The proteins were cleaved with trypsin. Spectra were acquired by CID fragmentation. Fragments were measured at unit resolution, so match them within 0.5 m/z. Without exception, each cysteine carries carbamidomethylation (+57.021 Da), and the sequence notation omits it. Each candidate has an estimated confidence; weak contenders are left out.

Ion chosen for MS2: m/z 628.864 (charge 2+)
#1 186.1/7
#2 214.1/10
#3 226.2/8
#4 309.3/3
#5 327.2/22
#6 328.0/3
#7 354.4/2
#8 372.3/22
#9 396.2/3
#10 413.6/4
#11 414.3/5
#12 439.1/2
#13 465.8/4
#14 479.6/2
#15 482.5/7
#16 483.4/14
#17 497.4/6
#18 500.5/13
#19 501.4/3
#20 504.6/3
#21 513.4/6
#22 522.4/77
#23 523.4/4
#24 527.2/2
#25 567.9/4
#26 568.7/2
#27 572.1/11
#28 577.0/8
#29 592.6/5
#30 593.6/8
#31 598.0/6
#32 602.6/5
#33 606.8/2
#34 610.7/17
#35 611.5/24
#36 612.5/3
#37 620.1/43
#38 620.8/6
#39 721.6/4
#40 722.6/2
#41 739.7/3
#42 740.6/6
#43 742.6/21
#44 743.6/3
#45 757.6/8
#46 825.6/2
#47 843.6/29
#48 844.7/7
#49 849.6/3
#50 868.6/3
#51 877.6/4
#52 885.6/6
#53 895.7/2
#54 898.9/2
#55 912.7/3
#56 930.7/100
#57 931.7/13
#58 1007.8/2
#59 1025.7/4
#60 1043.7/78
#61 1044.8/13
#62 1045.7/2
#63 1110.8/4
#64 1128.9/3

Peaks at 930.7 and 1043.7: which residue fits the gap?
A difference of 113.0 is observed; it matches leucine or isoleucine (L/I), residue mass 113.1.

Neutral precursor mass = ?
Neutral mass: 1255.713 Da; formula: (m/z − 1.00728) × 2.

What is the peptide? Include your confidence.
NVLSTLEQPKK (high)

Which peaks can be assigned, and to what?
214.1 = b2, 309.3 = b3-H2O, 327.2 = b3, 354.4 = y3-H2O, 372.3 = y3, 396.2 = b4-H2O, 414.3 = b4, 465.8 = y8²⁺, 482.5 = y4-H2O, 483.4 = y4-NH3, 497.4 = b5-H2O, 500.5 = y4, 501.4 = y4 M+1, 522.4 = y9²⁺, 572.1 = y10²⁺, 611.5 = b6-NH3 or y5-H2O, 620.1 = precursor-H2O²⁺, 740.6 = b7-NH3, 742.6 = y6, 743.6 = y6 M+1, 757.6 = b7, 825.6 = y7-H2O, 843.6 = y7, 844.7 = y7 M+1, 868.6 = b8-NH3, 885.6 = b8, 912.7 = y8-H2O, 930.7 = y8, 931.7 = y8 M+1, 1025.7 = y9-H2O, 1043.7 = y9, 1044.8 = y9 M+1, 1110.8 = b10

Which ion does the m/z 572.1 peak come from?
That peak, m/z 572.1, is y10²⁺: the last 10 residues (VLSTLEQPKK), charge 2+.

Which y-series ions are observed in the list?
y3, y4, y6, y7, y8, y9 and y10.